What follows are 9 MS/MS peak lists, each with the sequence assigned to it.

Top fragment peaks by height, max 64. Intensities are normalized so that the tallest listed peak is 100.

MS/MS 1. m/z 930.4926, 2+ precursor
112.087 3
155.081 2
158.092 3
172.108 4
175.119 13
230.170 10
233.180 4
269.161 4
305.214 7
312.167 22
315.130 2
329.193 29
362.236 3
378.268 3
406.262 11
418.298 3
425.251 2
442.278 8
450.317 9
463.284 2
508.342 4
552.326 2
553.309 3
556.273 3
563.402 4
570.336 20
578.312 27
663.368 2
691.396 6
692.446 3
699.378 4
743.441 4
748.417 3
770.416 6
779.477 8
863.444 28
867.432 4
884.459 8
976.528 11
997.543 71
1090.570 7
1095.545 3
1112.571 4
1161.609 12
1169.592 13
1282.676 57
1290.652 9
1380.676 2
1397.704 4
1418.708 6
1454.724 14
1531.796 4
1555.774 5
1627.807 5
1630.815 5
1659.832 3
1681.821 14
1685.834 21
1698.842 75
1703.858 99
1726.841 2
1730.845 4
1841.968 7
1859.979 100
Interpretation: (tmtpro)-TGDLGDINAEQLPGR
Probability correct: 99%
Molecular formula: C72[13C]7H131N21[15N]2O28 | Residues the ladder does not order: P13-G14
Fragment matches: 1859.979 [precursor], 997.543 [y(9)], 1282.676 [y(12)], 329.193 [y(3)], 863.444 [b(6)], 578.312 [b(3)], 312.167 [y(3)-17], 570.336 [y(5)], 1454.724 [y(14)], 175.119 [y(1)], 1169.592 [y(11)], 1161.609 [b(9)], 406.262 [b(1)], 976.528 [b(7)], 1290.652 [b(10)], 442.278 [y(4)], 884.459 [y(8)], 305.214 [tag ion], 1090.570 [b(8)], 770.416 [y(7)], 691.396 [b(4)], 1418.708 [b(11)], 1397.704 [y(13)], 699.378 [y(6)], 1112.571 [y(10)], 1531.796 [b(12)], 867.432 [y(8)-17], 112.087 [imm(R-17)], 158.092 [y(1)-17], 378.268 [a(1)], 748.417 [b(5)], 553.309 [y(5)-17], 1095.545 [y(10)-17], 463.284 [b(2)], 1380.676 [y(13)-17], 155.081 [internal PG], 425.251 [y(4)-17], 315.130 [internal NAE]

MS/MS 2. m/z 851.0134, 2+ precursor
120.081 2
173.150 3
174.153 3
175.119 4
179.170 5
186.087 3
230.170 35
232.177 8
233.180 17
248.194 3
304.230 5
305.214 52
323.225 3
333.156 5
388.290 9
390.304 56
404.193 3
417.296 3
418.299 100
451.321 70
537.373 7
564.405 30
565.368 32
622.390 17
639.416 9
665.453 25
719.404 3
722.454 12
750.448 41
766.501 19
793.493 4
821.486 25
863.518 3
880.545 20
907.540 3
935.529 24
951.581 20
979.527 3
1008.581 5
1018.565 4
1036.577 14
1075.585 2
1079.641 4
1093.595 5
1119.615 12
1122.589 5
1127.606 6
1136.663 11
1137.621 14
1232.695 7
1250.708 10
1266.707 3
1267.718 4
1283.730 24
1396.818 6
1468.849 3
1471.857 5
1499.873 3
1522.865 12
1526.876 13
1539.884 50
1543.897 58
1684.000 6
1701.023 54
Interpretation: (tmtpro)-IFGQANTTLK(tmtpro)
Probability correct: 99%
Molecular formula: C65[13C]14H131N15[15N]4O21 | Residues the ladder does not order: none
Fragment matches: 418.299 [b(1)], 451.321 [y(1)], 390.304 [a(1)], 1701.023 [precursor], 305.214 [tag ion], 750.448 [b(4)], 565.368 [b(2)], 564.405 [y(2)], 665.453 [y(3)], 821.486 [b(5)], 1283.730 [y(9)], 935.529 [b(6)], 951.581 [y(6)], 880.545 [y(5)], 766.501 [y(4)], 622.390 [b(3)], 1137.621 [b(8)], 1036.577 [b(7)], 722.454 [a(4)], 1119.615 [b(8)-18], 1136.663 [y(8)], 1250.708 [b(9)], 537.373 [a(2)], 1232.695 [b(9)-18], 333.156 [internal FGQ], 1008.581 [a(7)], 1267.718 [y(9)-17 M+1], 1018.565 [b(7)-18], 1079.641 [y(7)], 793.493 [a(5)], 863.518 [y(5)-17], 186.087 [internal GQ], 907.540 [a(6)], 404.193 [internal FGQA], 1266.707 [y(9)-17], 120.081 [imm(F)]

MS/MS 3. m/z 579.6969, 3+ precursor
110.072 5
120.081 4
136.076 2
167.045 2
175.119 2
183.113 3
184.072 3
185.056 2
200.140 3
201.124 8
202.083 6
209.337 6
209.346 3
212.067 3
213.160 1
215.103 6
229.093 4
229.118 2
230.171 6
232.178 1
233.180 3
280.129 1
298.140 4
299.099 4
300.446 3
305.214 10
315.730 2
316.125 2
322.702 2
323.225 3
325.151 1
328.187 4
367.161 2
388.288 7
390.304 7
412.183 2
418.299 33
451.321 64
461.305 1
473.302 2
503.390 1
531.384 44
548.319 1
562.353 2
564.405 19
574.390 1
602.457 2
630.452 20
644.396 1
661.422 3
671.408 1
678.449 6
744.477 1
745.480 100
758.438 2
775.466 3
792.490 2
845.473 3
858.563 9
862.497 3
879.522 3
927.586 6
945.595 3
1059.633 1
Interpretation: (tmtpro)-ILVDISNNLK(tmtpro)
Probability correct: 99%
Molecular formula: C66[13C]14H139N15[15N]4O22 | Residues the ladder does not order: none
Fragment matches: 745.480 [b(4)], 451.321 [y(1)], 531.384 [b(2)], 418.299 [b(1)], 630.452 [b(3)], 564.405 [y(2)], 305.214 [tag ion], 858.563 [b(5)], 201.124 [internal IS], 390.304 [a(1)], 202.083 [internal SN], 678.449 [y(3)], 215.103 [internal VD], 927.586 [b(6)-18], 328.187 [internal LVD], 229.093 [internal NN], 862.497 [y(5)-17], 775.466 [y(4)-17], 879.522 [y(5)], 184.072 [internal SN-18], 661.422 [y(3)-17], 945.595 [b(6)], 183.113 [internal IS-18], 316.125 [internal SNN], 792.490 [y(4)], 229.118 [internal DI], 602.457 [a(3)], 503.390 [a(2)], 1059.633 [b(7)], 213.160 [internal LV]

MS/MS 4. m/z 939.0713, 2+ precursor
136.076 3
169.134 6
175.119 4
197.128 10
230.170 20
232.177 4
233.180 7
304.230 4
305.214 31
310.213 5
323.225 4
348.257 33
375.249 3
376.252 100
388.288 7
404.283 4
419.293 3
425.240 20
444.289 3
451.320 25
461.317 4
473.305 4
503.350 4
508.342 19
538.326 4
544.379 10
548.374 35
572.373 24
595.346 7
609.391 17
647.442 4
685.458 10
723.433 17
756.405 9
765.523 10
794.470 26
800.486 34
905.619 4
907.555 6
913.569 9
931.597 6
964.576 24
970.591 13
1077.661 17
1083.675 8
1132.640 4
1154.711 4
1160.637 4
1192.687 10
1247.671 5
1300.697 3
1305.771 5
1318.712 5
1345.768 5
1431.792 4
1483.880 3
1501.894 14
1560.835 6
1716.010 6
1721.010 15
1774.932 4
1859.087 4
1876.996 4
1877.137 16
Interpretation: (tmtpro)-APVIDIGIANTGK(tmtpro)
Probability correct: 99%
Molecular formula: C72[13C]14H147N17[15N]4O24 | Residues the ladder does not order: none
Fragment matches: 376.252 [b(1)], 800.486 [b(5)], 348.257 [a(1)], 305.214 [tag ion], 794.470 [y(5)], 451.320 [y(1)], 964.576 [y(7)], 572.373 [b(3)], 425.240 [internal PVID], 508.342 [y(2)], 723.433 [y(4)], 609.391 [y(3)], 1077.661 [y(8)], 1877.137 [precursor], 1501.894 [y(12)], 970.591 [b(7)], 685.458 [b(4)], 197.128 [internal PV], 544.379 [a(3)], 1192.687 [y(9)], 913.569 [b(6)], 1083.675 [b(8)], 595.346 [internal PVIDIG], 169.134 [internal PV-28], 907.555 [y(6)], 1305.771 [y(10)], 310.213 [internal PVI], 1154.711 [b(9)], 473.305 [b(2)], 538.326 [internal PVIDI], 1483.880 [y(12)-18]

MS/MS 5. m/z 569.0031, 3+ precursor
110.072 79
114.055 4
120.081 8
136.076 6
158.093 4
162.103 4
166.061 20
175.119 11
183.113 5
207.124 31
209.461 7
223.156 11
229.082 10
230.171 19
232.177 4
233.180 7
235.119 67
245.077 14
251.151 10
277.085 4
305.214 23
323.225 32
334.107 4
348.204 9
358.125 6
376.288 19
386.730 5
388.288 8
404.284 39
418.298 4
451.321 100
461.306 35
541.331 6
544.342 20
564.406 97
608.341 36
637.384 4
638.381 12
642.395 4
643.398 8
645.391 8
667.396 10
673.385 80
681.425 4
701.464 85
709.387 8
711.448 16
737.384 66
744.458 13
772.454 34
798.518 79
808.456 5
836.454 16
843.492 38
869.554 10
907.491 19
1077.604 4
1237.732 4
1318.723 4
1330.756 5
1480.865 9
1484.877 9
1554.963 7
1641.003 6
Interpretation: (tmtpro)-VGM(ox)EVAPHLK(tmtpro)
Probability correct: 99%
Molecular formula: C64[13C]14H131N15[15N]4O20S | Residues the ladder does not order: none
Fragment matches: 451.321 [y(1)], 564.406 [y(2)], 701.464 [y(3)], 673.385 [b(4)-64], 110.072 [imm(H)], 798.518 [y(4)], 235.119 [internal PH], 737.384 [b(4)], 404.284 [b(1)], 843.492 [b(6)-64], 608.341 [b(3)], 461.306 [b(2)], 772.454 [b(5)-64], 207.124 [internal PH-28], 305.214 [tag ion], 544.342 [b(3)-64], 376.288 [a(1)], 907.491 [b(6)], 836.454 [b(5)], 223.156 [internal HL-28], 251.151 [internal HL], 869.554 [y(5)], 348.204 [internal PHL], 709.387 [a(4)], 808.456 [a(5)], 334.107 [internal GM(ox)E], 1077.604 [b(8)-64], 1237.732 [y(9)-64], 277.085 [internal M(ox)E]

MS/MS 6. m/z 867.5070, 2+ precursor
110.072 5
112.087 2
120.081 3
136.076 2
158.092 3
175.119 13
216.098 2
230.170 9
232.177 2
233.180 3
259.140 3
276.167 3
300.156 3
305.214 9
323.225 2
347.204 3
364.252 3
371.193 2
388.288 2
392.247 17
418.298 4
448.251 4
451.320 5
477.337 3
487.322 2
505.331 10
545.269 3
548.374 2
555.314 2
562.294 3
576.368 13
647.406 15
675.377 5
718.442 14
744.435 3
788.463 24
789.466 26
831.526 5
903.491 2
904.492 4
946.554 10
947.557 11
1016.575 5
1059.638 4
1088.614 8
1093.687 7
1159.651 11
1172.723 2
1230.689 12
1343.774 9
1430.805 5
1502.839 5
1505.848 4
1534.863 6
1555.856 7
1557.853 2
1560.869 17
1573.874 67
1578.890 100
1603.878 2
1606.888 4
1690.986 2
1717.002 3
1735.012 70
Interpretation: (tmtpro)-SLAAALDILNTATR
Probability correct: 99%
Molecular formula: C69[13C]7H133N19[15N]2O24 | Residues the ladder does not order: none
Fragment matches: 788.463 [y(7)], 392.247 [b(1)], 647.406 [b(4)], 718.442 [b(5)], 175.119 [y(1)], 576.368 [b(3)], 947.557 [b(7) M+1], 946.554 [b(7)], 505.331 [b(2)], 305.214 [tag ion], 1016.575 [y(9)], 675.377 [y(6)], 831.526 [b(6)], 1059.638 [b(8)], 448.251 [y(4)], 477.337 [a(2)], 562.294 [y(5)], 545.269 [y(5)-17], 347.204 [y(3)], 259.140 [y(2)-17], 364.252 [a(1)], 158.092 [y(1)-17], 300.156 [internal ALD], 276.167 [y(2)], 903.491 [y(8)], 548.374 [a(3)], 487.322 [b(2)-18], 371.193 [internal AALD], 112.087 [imm(R-17)], 1172.723 [b(9)]

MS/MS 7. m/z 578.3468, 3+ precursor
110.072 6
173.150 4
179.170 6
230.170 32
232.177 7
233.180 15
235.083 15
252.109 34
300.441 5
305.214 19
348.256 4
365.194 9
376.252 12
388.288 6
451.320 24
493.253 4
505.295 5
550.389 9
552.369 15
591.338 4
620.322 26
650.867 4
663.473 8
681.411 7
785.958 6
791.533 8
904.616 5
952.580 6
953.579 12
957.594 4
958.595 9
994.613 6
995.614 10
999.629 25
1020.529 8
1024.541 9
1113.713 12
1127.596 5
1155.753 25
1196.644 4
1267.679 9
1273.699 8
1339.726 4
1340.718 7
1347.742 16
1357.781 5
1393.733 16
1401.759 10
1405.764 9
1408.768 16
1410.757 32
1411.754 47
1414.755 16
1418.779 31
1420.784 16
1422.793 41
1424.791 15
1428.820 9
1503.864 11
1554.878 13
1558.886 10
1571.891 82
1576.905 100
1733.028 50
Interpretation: (tmtpro)-AEDK(tmtpro)ETK(tmtpro)
Probability correct: 90%
Molecular formula: C57[13C]21H132N12[15N]6O24 | Residues the ladder does not order: none
Fragment matches: 1733.028 [precursor], 620.322 [b(3)], 451.320 [y(1)], 305.214 [tag ion], 552.369 [y(2)], 1113.713 [y(4)], 376.252 [b(1)], 681.411 [y(3)], 505.295 [b(2)], 1357.781 [y(6)], 348.256 [a(1)], 591.338 [b(5)^2+]

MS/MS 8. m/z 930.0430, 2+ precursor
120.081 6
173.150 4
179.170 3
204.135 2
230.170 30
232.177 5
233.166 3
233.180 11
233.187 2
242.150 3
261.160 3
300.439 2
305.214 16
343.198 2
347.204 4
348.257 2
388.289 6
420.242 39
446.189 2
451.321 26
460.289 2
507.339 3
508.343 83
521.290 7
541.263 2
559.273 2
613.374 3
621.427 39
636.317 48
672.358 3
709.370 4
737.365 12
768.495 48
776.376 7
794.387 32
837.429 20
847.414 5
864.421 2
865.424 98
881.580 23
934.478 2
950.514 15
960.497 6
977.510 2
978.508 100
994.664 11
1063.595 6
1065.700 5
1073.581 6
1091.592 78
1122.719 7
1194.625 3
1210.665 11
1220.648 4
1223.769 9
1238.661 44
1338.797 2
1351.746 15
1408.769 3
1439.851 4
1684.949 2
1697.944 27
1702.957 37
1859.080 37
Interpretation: (tmtpro)-DTDTGALLFIGK(tmtpro)
Probability correct: 99%
Molecular formula: C72[13C]14H141N15[15N]4O25 | Residues the ladder does not order: none
Fragment matches: 978.508 [b(7)], 865.424 [b(6)], 508.343 [y(2)], 1091.592 [b(8)], 636.317 [b(3)], 768.495 [y(4)], 1238.661 [b(9)], 621.427 [y(3)], 420.242 [b(1)], 1859.080 [precursor], 794.387 [b(5)], 451.321 [y(1)], 881.580 [y(5)], 837.429 [a(6)], 305.214 [tag ion], 950.514 [a(7)], 1351.746 [b(10)], 737.365 [b(4)], 1210.665 [a(9)], 994.664 [y(6)], 1223.769 [y(9)], 776.376 [b(5)-18], 521.290 [b(2)], 1122.719 [y(8)], 960.497 [b(7)-18], 1073.581 [b(8)-18], 120.081 [imm(F)], 1063.595 [a(8)], 1065.700 [y(7)], 847.414 [b(6)-18], 709.370 [a(4)], 1439.851 [y(11)], 1220.648 [b(9)-18], 242.150 [internal GAL], 261.160 [internal LF], 233.166 [internal LF-28], 1408.769 [b(11)], 343.198 [internal TGAL], 1338.797 [y(10)]

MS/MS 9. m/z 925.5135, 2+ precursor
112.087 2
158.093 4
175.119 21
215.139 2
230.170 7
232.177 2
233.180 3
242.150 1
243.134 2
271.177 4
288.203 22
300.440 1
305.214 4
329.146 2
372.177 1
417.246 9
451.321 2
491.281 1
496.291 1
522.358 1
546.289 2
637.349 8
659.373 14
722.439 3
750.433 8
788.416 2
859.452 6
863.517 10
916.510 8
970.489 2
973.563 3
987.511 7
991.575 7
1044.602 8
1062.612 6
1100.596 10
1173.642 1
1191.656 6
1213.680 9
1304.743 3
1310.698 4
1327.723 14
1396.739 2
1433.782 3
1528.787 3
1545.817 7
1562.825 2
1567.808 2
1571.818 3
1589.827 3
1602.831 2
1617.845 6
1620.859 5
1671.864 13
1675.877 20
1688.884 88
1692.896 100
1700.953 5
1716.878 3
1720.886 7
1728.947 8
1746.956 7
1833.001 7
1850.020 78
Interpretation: (tmtpro)-QARQQQFLEELR
Probability correct: 99%
Molecular formula: C74[13C]7H133N23[15N]2O24 | Residues the ladder does not order: Q1-F7
Fragment matches: 1850.020 [precursor], 288.203 [y(2)], 175.119 [y(1)], 659.373 [y(5)], 417.246 [y(3)], 1191.656 [b(7)], 305.214 [tag ion], 271.177 [y(2)-17], 158.093 [y(1)-17], 1433.782 [b(9)], 1304.743 [b(8)], 1562.825 [b(10)], 546.289 [y(4)], 112.087 [imm(R-17)], 372.177 [internal LEE], 1173.642 [b(7)-18]

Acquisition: This sample is of Homo sapiens origin. Digest: trypsin. Run on Q Exactive HF-X. Where isotope peaks gave a fragment's charge, it was converted to its singly charged m/z.